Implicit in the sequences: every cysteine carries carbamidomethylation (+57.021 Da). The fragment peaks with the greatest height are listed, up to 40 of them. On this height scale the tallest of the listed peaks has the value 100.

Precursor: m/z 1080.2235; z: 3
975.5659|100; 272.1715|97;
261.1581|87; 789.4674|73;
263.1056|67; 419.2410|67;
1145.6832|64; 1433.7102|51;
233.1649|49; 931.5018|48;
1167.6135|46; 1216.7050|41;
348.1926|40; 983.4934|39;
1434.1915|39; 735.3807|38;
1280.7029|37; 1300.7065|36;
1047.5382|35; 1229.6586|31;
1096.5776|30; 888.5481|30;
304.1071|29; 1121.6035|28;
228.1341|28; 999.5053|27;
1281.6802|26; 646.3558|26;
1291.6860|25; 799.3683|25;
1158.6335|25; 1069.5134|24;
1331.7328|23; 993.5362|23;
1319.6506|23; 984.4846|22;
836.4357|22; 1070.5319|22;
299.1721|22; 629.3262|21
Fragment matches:
735.3807 → y6
836.4357 → y7
983.4934 → y8
1096.5776 → y9
1167.6135 → y10
1280.7029 → y11
1319.6506 → y23++
261.1581 → b2
1433.7102 → b26++
233.1649 → a2
228.1341 → int IGG
Putative peptide: LFIGGLNEEASEEDIKNVLAIFTPHQPEK 90%
Modified residues: none
Chemical formula: C146H228N36O47
Intensity explained: 28%
Cleavages seen: 9 of 28
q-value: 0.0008
Source protein: RRM domain-containing protein (pdam_00019346, A0A3M6V0W7)
Protein positions: 104-132

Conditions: The material is from Pocillopora acuta. Recorded for this sample: material: whole larvae (pool of 10); time: stage 4 settler. Peptides were generated by digestion with trypsin. Instrument: Q Exactive HF, HCD.